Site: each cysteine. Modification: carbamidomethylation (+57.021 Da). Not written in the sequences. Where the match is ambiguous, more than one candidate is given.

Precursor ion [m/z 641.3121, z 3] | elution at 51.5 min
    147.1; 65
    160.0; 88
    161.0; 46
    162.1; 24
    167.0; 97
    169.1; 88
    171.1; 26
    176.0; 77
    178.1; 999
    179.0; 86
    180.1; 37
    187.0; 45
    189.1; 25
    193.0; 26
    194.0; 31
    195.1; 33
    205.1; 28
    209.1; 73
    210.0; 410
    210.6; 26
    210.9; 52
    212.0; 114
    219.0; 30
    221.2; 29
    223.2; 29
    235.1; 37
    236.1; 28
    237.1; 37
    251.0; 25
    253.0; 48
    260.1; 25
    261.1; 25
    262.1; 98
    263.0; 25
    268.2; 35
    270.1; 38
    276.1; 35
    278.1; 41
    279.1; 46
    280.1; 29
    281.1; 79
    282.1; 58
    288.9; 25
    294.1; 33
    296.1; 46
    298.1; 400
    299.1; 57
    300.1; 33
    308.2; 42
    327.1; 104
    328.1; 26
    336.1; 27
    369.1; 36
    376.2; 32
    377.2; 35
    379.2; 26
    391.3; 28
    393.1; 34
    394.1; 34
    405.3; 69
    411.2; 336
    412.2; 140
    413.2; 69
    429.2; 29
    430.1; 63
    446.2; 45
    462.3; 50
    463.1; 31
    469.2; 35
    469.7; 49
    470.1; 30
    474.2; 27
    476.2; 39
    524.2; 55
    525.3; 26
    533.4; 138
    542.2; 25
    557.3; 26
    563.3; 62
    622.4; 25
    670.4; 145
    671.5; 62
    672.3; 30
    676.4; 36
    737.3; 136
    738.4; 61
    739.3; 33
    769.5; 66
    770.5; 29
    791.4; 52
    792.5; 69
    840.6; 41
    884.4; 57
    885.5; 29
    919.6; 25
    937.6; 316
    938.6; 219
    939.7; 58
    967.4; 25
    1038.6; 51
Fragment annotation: y1 147.1, y2 262.1, a2 270.1, b2 298.1, b3 411.2, y4 462.3, y5 533.4, b5 622.4, y6 670.4, y6 isotope 671.5, b6 737.3, b6 isotope 738.4, y7 769.5, y7 isotope 770.5, y8 840.6, b7 884.4, b7 isotope 885.5, y9 937.6, y9 isotope 938.6, y10 1038.6
Proposed peptide: CHLPNDFTPAVHASLDK (near certain)
Mods: only the fixed ones
Error: -0.4 ppm
Matched intensity: 33%
Bonds covered: 13 of 16
Precursor neutral mass: 1920.914 Da
Cleavage: one end was not made by the enzyme
Order taken from the database: C1-H2, P4-N5, S14-L15

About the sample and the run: Proteins were proteolysed with trypsin. For these spectra the fragmentation method was HCD. Fragments were measured at unit resolution, so match them within 0.5 m/z.